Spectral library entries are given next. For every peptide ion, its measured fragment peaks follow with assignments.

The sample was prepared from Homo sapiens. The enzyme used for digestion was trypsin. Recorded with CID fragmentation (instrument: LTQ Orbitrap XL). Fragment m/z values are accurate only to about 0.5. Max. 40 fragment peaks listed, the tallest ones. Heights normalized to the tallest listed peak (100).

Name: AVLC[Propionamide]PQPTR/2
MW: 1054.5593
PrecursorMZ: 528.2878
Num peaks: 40
239.3 7
282.0 5
284.2 7 b3
288.1 11
353.1 10
373.4 12 y3
374.2 8
386.8 18 y6(2+)
412.4 5
413.2 5
414.0 14
415.1 5
429.0 17
429.9 11
443.2 42 y7(2+)
443.9 8
445.8 7
456.0 6
458.2 37 b4
468.4 6
483.8 5
488.9 10
492.1 5
496.9 24
498.1 11
502.8 6
505.9 12
506.7 7
509.5 6
510.4 31
511.2 8
513.7 8
519.0 55 parent-H2O(2+)
519.8 10
598.4 100 y5
599.5 22 y5 13C
772.3 20 y6
773.7 6
799.6 10
885.2 5
Conf.: fairly confident